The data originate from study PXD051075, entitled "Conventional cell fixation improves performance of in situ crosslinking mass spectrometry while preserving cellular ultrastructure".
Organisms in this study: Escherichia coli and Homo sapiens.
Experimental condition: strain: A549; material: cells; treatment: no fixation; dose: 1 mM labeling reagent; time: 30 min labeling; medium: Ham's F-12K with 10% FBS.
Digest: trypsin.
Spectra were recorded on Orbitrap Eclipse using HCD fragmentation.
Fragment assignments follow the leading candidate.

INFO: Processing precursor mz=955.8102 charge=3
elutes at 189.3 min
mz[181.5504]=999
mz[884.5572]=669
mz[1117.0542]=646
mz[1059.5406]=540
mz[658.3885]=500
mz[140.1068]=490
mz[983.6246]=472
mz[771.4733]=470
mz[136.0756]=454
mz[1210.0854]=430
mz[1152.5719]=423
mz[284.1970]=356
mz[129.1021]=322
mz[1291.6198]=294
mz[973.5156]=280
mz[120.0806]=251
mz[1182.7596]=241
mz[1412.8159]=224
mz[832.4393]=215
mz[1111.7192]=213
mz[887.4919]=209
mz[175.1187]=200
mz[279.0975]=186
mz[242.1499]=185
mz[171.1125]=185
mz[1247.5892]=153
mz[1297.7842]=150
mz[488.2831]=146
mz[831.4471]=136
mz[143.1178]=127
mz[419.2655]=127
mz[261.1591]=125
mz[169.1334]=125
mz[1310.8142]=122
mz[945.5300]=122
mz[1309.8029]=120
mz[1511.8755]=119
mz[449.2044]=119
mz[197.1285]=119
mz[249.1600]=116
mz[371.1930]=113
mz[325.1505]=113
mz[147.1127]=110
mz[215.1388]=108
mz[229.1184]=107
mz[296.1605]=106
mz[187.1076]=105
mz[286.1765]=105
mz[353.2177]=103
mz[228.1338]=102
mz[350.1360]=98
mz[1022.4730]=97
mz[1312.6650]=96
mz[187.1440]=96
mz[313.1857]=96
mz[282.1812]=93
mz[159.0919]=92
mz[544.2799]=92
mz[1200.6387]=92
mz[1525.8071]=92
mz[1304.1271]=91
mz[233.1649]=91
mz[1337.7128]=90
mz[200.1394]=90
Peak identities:
y1+: 175.1187
y3+: 488.2831
y5+: 658.3885
y6+: 771.4733
y7+: 884.5572
y8+: 983.6246
y9+: 1111.7192
y10+: 1182.7596
y11+: 1297.7842
y12+: 1412.8159
y13+: 1511.8755
y15++: 887.4919
y17++: 973.5156
y19++: 1059.5406
y20++: 1117.0542
y21++: 1152.5719
y22++: 1210.0854
y23++: 1291.6198
b2+: 171.1125
b3+: 284.1970
b5-H2O+: 544.2799
a2+: 143.1178
int(AK): 200.1394
int(YD): 279.0975
int(YDA): 350.1360
int(GIYD): 449.2044
immonium F: 120.0806
immonium Y: 136.0756
Candidates, best first:
#1 LGIYDADGDGDFDVDDAKVLLGLK(prop)ER (prob. 0.90)
Mods: propionylation on K24; Chemical formula: C126H197N31O45; Calculated monoisotopic mass: 2864.4080 Da; Precursor mass error: +0.3 ppm; Intensity explained: 59%; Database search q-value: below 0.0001; Organism: Homo sapiens; Order not shown by the fragments: L1-G2, G8-D9, G10-D11, F12-D13, G22-L23, K24-E25